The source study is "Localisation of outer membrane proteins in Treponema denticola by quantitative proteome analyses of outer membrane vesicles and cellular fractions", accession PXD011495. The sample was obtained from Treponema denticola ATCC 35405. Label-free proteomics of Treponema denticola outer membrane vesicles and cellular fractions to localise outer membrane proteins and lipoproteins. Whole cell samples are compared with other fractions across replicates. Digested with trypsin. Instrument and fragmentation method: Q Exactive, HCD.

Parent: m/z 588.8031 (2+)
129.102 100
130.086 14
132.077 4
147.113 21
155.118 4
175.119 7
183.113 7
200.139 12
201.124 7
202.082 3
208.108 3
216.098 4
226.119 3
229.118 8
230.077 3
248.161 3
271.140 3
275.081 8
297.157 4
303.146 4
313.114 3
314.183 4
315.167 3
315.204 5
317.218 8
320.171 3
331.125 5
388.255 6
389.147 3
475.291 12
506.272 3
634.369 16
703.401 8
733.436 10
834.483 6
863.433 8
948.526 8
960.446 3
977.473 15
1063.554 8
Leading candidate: AKNC[Carbamidomethyl]LDSAGIK (fairly confident)
Mods: carbamidomethylation on C4
Theoretical neutral mass: 1175.5969 Da
Precursor mass error: -4.4 ppm
Backbone bonds with an ion: 7 of 10
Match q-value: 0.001
Protein match: DNA-directed RNA polymerase subunit alpha (rpoA, Q73PK8)
Position in protein: 279-289
Order not shown by the fragments: A1-K2, L5-D6, G9-I10
What each peak is: 129.102 -> y1-H2O; 130.086 -> y1-NH3; 147.113 -> y1; 183.113 -> b2-NH3; 200.139 -> b2; 216.098 -> int. SAG; 297.157 -> b3-NH3; 314.183 -> b3; 317.218 -> y3; 331.125 -> int. DSAG; 388.255 -> y4; 389.147 -> int. C[Carbamidomethyl]LD; 475.291 -> y5; 703.401 -> y7; 863.433 -> y8; 960.446 -> y9-NH3; 977.473 -> y9
Likely also present: IDNTVYRPAK [z=2] - 229.118 -> b2; 315.204 -> y3; 634.369 -> y5; 733.436 -> y6; 834.483 -> y7; 948.526 -> y8; 1063.554 -> y9